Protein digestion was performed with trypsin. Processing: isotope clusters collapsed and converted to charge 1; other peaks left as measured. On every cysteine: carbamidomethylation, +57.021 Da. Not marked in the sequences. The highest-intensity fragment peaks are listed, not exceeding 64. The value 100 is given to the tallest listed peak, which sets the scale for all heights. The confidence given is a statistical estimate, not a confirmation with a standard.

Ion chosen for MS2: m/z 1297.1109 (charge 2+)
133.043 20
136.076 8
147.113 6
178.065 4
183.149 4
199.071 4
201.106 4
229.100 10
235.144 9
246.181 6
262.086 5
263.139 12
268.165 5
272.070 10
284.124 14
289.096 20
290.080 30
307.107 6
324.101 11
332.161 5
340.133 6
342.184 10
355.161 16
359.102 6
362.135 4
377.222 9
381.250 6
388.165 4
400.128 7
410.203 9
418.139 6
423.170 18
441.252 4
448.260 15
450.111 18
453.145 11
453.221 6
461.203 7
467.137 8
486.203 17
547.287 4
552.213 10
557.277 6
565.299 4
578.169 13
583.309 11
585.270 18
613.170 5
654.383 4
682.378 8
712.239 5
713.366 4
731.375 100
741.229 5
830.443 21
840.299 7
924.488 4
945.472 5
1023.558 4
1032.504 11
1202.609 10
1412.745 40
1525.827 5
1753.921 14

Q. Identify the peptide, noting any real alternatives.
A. VYCECQPMLPLGLSDVPGEAMVK
Estimated confidence: 0.99

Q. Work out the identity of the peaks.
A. 147.11: y1, 246.18: y2, 377.22: y3, 448.26: y4, 731.38: y7, 830.44: y8, 945.47: y9, 1032.50: y10, 1202.61: y12, 1412.75: y14, 1525.83: y15, 1753.92: y17, 263.14: b2, 423.17: b3, 552.21: b4, 712.24: b5, 840.30: b6, 713.37: y7-H2O, 235.14: a2, 201.11: int PM-CO, 229.10: int PM, 262.09: int CE-CO, 268.17: int PLG, 272.07: int CE-H2O, 284.12: int PGE, 289.10: int CQ, 290.08: int CE, 324.10: int YC, 342.18: int PML, 355.16: int PGEA, 381.25: int LPLG, 400.13: int ECQ-H2O, 418.14: int ECQ, 450.11: int CEC, 453.15: int YCE, 486.20: int PGEAM, 578.17: int CECQ, 583.31: int PLGLSD, 585.27: int PGEAMV, 613.17: int YCEC, 133.04: imm(C(cam)), 136.08: imm(Y)